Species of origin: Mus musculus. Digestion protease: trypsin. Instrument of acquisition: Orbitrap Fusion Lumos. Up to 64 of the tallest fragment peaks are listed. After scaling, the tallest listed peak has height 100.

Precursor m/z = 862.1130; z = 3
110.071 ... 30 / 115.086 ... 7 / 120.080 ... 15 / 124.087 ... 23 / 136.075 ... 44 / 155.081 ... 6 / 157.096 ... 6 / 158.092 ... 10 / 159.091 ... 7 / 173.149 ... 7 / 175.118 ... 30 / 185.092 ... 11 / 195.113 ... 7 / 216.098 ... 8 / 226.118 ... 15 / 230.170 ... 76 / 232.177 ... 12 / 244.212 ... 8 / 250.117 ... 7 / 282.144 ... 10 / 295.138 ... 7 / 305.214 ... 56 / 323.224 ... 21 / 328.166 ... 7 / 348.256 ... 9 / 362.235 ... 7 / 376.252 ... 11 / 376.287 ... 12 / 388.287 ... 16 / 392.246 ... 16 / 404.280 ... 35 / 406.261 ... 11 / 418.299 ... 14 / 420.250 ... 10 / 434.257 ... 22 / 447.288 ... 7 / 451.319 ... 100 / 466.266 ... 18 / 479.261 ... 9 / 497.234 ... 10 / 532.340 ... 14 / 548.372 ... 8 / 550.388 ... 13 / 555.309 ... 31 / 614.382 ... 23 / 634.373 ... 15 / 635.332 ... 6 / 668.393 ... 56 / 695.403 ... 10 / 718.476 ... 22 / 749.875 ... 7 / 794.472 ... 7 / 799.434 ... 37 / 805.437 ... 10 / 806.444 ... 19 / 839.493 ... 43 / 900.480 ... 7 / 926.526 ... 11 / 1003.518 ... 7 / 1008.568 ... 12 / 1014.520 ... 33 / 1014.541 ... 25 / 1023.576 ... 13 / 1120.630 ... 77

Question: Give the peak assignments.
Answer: imm. Y 136.075, int(PS-CO) 157.096, int(PS) 185.092, int(PP) 195.113, int(TN) 216.098, int(PQ) 226.118, int(PPS) 282.144, tag ion 305.214, b1 392.246, y4^2+ 420.250, y1 451.319, b2 555.309, y2 614.382, b3 668.393, b4 799.434, y4 839.493, b5 900.480, y5 926.526, b6 1014.520, y6 1023.576, y7 1120.630

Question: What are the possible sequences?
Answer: [+304.2071]-SYLMTNYESAPPSPQYK[+304.2071] - almost certain, 99%

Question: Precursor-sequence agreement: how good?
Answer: The calculated value is m/z 862.1132, and the resulting error is -0.2 ppm.